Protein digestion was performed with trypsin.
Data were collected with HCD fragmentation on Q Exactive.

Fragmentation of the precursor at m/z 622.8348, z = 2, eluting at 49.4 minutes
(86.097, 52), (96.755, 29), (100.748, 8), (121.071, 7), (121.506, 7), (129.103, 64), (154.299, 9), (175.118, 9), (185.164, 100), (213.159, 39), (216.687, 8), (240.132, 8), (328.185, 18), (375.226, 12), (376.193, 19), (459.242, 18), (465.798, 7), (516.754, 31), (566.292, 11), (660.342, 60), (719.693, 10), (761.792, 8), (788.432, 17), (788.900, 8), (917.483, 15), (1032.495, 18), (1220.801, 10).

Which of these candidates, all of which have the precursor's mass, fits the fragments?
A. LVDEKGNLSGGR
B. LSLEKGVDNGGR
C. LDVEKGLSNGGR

LVDEKGNLSGGR, candidate A. b and y ions that find a matching peak: 11 for A, 2 for B and 7 for C.

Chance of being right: 0.99
Fragment ions: 175.118 (y1) | 376.193 (y4) | 660.342 (y7) | 788.432 (y8) | 917.483 (y9) | 459.242 (y9 2+) | 1032.495 (y10) | 516.754 (y10 2+) | 566.292 (y11 2+) | 213.159 (b2) | 328.185 (b3) | 185.164 (a2) | 86.097 (imm. L/I)